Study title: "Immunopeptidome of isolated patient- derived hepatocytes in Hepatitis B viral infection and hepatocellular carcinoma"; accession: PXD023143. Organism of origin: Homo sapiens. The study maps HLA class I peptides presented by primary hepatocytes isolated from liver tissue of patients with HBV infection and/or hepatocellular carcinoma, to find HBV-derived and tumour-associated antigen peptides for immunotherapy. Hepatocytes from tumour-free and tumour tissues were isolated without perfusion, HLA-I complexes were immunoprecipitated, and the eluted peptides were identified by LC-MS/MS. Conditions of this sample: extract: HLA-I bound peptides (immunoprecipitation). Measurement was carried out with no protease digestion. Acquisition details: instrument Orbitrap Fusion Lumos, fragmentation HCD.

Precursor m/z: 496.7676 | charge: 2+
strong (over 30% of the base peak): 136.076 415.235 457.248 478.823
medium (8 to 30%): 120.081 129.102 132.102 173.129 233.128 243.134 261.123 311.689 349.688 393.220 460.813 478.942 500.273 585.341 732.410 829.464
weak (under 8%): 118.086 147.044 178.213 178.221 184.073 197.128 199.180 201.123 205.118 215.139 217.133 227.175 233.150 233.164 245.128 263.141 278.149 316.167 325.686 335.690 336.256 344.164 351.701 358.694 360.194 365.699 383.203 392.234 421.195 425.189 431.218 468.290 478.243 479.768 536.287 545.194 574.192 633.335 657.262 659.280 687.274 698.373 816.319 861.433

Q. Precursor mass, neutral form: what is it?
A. 991.521 Da = 2 × (m/z − 1.00728).

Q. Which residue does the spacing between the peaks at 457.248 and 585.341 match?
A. The difference is 128.093, which corresponds to lysine (K), residue mass 128.095.

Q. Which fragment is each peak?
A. imm(F) (120.081); y1 (132.102); imm(Y) (136.076); internal PF-CO (217.133); a2 (233.128); internal PF (245.128); b2 (261.123); y2 (263.141); y3 (360.194); b6 2+ (365.699); y7 2+ (415.235); b7 2+ (431.218); y4 (457.248); b4 (536.287); y5 (585.341); b5 (633.335); internal PFKPPM (698.373); y6 (732.410); y7 (829.464); b7 (861.433)

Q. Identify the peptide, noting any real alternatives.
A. YPFKPPMI [near certain, 99%]